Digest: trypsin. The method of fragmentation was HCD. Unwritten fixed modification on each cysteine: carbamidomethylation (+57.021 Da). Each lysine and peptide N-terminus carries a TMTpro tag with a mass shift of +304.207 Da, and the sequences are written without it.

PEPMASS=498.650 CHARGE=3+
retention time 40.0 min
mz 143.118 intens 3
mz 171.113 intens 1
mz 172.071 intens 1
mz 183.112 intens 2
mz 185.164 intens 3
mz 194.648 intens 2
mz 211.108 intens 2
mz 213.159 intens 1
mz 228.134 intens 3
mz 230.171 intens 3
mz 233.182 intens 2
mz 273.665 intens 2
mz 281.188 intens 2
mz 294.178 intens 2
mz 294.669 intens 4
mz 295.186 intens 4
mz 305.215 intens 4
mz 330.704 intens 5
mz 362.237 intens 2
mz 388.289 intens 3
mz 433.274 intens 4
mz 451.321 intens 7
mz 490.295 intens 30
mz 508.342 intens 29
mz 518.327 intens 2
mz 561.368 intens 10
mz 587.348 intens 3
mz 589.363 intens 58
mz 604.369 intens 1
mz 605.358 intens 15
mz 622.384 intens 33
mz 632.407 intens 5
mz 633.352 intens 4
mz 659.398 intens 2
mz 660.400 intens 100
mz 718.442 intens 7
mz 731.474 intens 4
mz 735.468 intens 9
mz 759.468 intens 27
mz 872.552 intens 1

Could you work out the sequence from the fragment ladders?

In neutral form, the 3+ precursor at m/z 498.650 has a mass of 1492.928 Da.

Series: y; read from: C-terminus; start: water plus a proton (19.018):
y1 451.321: +432.303 = K(+304.21)
y2 508.342: +57.021 = G
y3 622.384: +114.042 = N
y4 735.468: +113.084 = L/I
Last y ion to MH+: 758.47 = an unresolved gap

From a start of one proton (1.007), the b ions read from the N-terminal end:
b1 362.237: +361.230 = G with the terminal +304.21
b2 433.274: +71.037 = A
b3 490.295: +57.021 = G
b4 589.363: +99.068 = V
b5 660.400: +71.037 = A
b6 759.468: +99.068 = V
b7 872.552: +113.084 = L/I
From the last b ion to the whole peptide (MH+ - H2O): 603.37 = an unresolved gap

This spectrum was matched to GAGVAVLNGK, which has a computed mass of 1492.922 Da. The masses do not tell L from I, so that choice is not read from the ladders.

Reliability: 0.99
Peak annotations: 451.32 y1; 508.34 y2; 622.38 y3; 735.47 y4; 362.24 b1; 433.27 b2; 490.30 b3; 589.36 b4; 660.40 b5; 759.47 b6; 872.55 b7; 605.36 y3-NH3; 718.44 y4-NH3; 561.37 a4; 632.41 a5; 731.47 a6; 143.12 int VA-CO; 171.11 int VA; 172.07 int NG; 185.16 int VL-CO; 213.16 int VL; 228.13 int LN; 305.22 tag ion